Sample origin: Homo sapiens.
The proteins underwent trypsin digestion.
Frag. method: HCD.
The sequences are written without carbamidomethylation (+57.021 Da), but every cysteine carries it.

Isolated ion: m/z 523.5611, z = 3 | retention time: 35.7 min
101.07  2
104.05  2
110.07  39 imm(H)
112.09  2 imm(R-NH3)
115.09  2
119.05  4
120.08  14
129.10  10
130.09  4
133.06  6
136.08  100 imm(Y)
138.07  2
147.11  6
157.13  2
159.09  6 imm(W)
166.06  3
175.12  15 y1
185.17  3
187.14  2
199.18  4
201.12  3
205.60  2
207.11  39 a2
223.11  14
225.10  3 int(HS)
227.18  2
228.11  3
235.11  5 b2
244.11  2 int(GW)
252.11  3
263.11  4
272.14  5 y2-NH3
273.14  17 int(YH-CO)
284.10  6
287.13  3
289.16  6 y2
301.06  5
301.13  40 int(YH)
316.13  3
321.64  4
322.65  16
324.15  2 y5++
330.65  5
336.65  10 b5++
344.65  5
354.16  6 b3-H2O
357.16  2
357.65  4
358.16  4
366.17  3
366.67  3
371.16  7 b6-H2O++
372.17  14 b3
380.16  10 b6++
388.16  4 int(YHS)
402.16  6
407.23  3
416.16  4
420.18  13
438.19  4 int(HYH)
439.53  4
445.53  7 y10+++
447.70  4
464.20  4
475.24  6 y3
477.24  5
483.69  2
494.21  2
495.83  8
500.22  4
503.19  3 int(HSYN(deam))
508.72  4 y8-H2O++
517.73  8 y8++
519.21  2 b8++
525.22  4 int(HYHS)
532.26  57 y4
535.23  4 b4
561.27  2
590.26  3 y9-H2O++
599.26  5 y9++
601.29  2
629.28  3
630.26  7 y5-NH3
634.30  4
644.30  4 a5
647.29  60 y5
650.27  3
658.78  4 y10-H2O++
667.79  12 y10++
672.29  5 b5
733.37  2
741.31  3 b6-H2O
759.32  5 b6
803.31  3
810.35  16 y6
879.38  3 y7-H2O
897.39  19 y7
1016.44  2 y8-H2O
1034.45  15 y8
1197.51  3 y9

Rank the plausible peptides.
1. AYHYHSYN(deam)GWNR [99%]